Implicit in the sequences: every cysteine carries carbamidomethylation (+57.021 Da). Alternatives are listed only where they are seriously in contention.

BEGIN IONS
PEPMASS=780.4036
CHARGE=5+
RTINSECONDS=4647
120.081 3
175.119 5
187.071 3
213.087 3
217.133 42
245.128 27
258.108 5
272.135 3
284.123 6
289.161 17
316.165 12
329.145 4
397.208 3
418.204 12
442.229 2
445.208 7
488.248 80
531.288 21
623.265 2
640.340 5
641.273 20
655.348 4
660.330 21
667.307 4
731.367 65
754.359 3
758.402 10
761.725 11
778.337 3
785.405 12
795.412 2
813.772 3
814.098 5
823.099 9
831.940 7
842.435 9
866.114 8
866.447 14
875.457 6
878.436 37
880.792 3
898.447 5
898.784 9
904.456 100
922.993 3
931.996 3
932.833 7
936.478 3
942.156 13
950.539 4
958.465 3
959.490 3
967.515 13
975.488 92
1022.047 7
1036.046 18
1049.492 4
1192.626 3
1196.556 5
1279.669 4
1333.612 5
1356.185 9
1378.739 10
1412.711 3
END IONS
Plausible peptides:
- ADAALGRPVVSNQVHFSLAHPDALEDLVPFAELENR: 99%
Modifications: none; Bonds covered: 28 of 35; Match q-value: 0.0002; Neutral mass: 3896.982 Da; Residues whose order the peaks leave open: A1-D2, G6-R7, P8-V10, S11-Q13, P21-D22
Fragment assignments:
120.08 immonium F
175.12 y1
187.07 b2
213.09 internal-PD
217.13 internal-PF-CO
245.13 internal-PF
258.11 b3
272.14 y2-NH3
284.12 internal-PDA
289.16 y2
316.17 internal-PFA
329.15 b4
397.21 internal-PDAL
418.20 y3
442.23 b5
445.21 internal-PFAE
488.25 y8++
531.29 y4
640.34 b13++
641.27 internal-PDALED
655.35 b7
660.33 y5
731.37 y6
758.40 b15++
761.73 b22+++
785.41 b23+++
823.10 b24+++
831.94 b16++
866.11 b25+++
866.45 b17-H2O++
875.46 b17++
878.44 y7
904.46 b26+++
922.99 b18-H2O++
932.00 b18++
942.16 b27+++
950.54 b10
958.47 y8-NH3
967.52 b19++
975.49 y8
1036.05 b20++
1279.67 b13
1356.19 b26++
1378.74 b14
1412.71 b27++

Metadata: The sample was sourced from Mycobacterium tuberculosis TBR27. Experimental condition: material: inner membrane domain fraction; medium: Middlebrook 7H9 with OADC. Protein digestion was performed with trypsin. Acquisition instrument: Q Exactive.